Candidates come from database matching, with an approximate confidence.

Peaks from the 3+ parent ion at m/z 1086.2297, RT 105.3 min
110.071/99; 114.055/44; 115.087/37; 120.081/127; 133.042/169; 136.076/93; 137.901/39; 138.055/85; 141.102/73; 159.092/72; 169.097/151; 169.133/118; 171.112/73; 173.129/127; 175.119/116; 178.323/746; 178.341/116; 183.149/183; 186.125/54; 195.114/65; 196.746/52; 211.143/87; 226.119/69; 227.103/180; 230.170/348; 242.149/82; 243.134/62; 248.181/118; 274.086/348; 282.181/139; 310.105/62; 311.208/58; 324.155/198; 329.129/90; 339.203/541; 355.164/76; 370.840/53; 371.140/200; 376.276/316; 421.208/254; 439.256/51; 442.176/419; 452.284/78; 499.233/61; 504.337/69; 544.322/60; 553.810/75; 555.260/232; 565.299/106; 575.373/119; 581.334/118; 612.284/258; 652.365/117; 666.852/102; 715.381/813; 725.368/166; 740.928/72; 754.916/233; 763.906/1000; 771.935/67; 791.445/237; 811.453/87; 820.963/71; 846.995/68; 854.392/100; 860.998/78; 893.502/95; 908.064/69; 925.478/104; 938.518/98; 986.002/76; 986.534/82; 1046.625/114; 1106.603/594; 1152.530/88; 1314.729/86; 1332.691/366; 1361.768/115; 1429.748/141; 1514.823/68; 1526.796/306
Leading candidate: [Acetyl]-AC[Carbamidomethyl]PALGLEALQPLQPEPPPEPAFSEAQK[TMT6plex] (confident)
Share of listed intensity explained: 70%; Backbone bonds with an ion: 16 of 27; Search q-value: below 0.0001; Source protein: LIM and calponin homology domains-containing protein 1 (LIMCH1, Q9UPQ0); Position in protein: 2-29; Taxon: Homo sapiens; Measured neutral mass: 3255.667 Da
Fragment ions: y1 at 376.276 | y2 at 504.337 | y3 at 575.373 | y5 at 791.445 | y6 at 938.518 | y8 at 1106.603 | y8++ at 553.810 | y10 at 1332.691 | y10++ at 666.852 | y11 at 1429.748 | y11++ at 715.381 | y12 at 1526.796 | y12++ at 763.906 | b1 at 114.055 | b2 at 274.086 | b3 at 371.140 | b4 at 442.176 | b5 at 555.260 | b6 at 612.284 | b7 at 725.368 | internal PA-CO at 141.102 | internal PA at 169.097 | internal LG at 171.112 | internal PL-CO at 183.149 | internal PP at 195.114 | internal PL at 211.143 | internal QP at 226.119 | internal PE at 227.103 | internal LQ at 242.149 | internal LE at 243.134 | internal PAL at 282.181 | internal PEP at 324.155 | internal C[Carbamidomethyl]PA at 329.129 | internal LQP at 339.203 | internal QPE at 355.164 | internal PEPP at 421.208 | internal LQPL at 452.284 | internal PLQPE at 565.299 | internal PALGLE at 581.334 | immonium F at 120.081 | immonium C(cam) at 133.042 | intact tag at 230.170

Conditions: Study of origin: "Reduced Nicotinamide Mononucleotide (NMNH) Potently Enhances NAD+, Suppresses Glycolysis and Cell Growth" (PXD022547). This sample is of Homo sapiens origin. Experimental condition: material: cultured cells. Digested with trypsin. Instrument: Orbitrap Fusion Lumos; fragmentation: HCD.